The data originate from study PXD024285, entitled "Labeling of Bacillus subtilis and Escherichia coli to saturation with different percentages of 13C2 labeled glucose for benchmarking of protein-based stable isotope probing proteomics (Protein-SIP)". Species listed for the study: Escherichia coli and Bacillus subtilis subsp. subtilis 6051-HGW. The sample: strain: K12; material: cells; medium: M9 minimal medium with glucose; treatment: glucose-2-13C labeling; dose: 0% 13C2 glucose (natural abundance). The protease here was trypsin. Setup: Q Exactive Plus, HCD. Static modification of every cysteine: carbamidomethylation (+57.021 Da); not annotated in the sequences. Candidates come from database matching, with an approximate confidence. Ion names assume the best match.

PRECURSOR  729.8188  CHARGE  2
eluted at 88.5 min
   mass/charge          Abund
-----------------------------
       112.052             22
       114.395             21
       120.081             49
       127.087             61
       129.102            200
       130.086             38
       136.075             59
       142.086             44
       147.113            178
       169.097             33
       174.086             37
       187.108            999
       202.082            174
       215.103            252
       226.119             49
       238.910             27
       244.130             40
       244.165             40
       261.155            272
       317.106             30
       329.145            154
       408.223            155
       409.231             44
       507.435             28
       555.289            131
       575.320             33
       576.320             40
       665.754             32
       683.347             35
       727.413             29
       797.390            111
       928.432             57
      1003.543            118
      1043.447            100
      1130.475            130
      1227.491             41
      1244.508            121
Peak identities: {"y1": 147.11, "y2": 261.16, "y3": 408.22, "y4": 555.29, "y5": 683.35, "y6": 797.39, "y7": 928.43, "y8": 1043.45, "y9": 1130.48, "b2": 215.10, "b3": 329.15, "y1-H2O": 129.10, "y1-NH3": 130.09, "y2-NH3": 244.13, "y10-NH3": 1227.49, "a2": 187.11, "NS-CO internal": 174.09, "NS internal": 202.08, "NSD internal": 317.11, "imm(F)": 120.08}
Proposed peptides:
- DVNSDMNQFFNK (very strong, 99%)
Formula: C62H91N17O22S; Calculated monoisotopic mass: 1457.6245 Da; Precursor mass error: -1.0 ppm; Intensity explained: 80%; Bonds covered: 10 of 11; Taxon: Escherichia coli